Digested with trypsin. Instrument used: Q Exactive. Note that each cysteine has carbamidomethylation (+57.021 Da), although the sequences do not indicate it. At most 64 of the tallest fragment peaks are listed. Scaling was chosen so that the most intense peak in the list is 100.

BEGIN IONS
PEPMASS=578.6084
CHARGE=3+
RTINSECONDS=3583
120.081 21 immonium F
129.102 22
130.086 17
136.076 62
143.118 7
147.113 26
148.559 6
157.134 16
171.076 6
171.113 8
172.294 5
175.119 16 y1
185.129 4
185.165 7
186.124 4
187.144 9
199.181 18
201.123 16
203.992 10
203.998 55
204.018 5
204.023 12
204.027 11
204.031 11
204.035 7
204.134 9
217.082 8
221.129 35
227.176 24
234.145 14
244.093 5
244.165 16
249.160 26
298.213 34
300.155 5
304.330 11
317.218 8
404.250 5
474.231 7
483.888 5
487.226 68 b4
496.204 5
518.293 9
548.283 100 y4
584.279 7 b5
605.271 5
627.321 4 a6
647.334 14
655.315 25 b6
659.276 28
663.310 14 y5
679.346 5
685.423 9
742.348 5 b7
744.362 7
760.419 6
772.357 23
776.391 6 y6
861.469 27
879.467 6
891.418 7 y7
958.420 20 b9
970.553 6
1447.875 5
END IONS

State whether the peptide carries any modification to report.
None.

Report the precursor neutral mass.
The neutral mass is 1732.803 Da, from (m/z − 1.00728) × 3.

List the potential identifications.
RSQDPASTDLDPFER
P(correct): 99%